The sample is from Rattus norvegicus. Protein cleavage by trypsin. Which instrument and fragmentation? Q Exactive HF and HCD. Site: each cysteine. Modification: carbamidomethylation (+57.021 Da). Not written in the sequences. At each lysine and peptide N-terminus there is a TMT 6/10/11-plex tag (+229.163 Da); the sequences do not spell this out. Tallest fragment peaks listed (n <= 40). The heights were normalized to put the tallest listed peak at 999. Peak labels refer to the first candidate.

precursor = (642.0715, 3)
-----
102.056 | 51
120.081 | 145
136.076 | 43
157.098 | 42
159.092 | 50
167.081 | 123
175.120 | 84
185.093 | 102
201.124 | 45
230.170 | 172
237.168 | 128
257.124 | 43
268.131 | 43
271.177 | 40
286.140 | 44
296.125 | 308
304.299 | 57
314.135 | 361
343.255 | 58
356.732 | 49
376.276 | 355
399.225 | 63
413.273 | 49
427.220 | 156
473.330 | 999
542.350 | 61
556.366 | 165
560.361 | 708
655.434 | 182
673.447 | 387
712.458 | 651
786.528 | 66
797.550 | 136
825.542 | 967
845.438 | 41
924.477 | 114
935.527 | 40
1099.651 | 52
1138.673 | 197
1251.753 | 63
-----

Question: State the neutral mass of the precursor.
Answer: It comes to 1923.193 Da, via (m/z − 1.00728) × 3.

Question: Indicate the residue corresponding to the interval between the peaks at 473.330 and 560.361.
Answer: The spacing comes out at 87.031. That corresponds to serine (S), residue mass 87.032.

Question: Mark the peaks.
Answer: 473.330 is y2, 825.542 is b6, 560.361 is y3, 712.458 is b5, 673.447 is y4, 314.135 is int(PSE), 376.276 is y1, 296.125 is int(PSE-H2O), 1138.673 is b9, 655.434 is b4, 230.170 is tag ion, 556.366 is b3, 427.220 is int(IPSE), 797.550 is a6, 237.168 is y2 2+, 167.081 is int(PS-H2O), 185.093 is int(PS), 786.528 is y5, 1251.753 is b10, 542.350 is y3-H2O, 343.255 is b1, 1099.651 is y8, 102.056 is imm E, 201.124 is int(IS), 157.098 is int(VG)

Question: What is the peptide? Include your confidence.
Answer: {"LNVVGIPSEIISPK": 0.99}

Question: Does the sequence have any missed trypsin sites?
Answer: Missed sites: 0.

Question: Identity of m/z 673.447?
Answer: m/z 673.447 is assigned as y4, that is, the last 4 residues (ISPK), charge 1+.